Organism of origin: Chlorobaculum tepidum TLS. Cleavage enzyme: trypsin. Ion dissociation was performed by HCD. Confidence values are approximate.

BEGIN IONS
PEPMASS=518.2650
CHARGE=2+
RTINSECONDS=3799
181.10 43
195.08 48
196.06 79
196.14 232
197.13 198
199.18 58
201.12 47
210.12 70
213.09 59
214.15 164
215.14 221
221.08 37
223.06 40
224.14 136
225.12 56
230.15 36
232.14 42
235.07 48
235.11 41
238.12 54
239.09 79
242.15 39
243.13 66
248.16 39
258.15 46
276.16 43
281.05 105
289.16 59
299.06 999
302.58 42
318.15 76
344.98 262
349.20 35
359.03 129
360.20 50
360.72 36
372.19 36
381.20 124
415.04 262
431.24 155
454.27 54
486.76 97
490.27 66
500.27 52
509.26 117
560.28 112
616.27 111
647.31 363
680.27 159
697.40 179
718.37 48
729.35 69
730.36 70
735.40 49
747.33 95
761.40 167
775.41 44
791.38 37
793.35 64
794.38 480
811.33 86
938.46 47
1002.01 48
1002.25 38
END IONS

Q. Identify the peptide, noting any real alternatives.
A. QLFSEAQGR
Posterior probability: 0.99

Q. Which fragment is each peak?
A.
- y_2 +GR, 232.14
- y_3 +Q, 360.20
- y_4 +A, 431.24
- y_5 +E, 560.28
- y_6 +S, 647.31
- y_7 +F, 794.38
- b_2 +QL, 242.15
- b_2-H2O, 224.14
- b_2-NH3, 225.12
- b_3-NH3, 372.19
- a_2, 214.15
- p-H2O²⁺, 509.26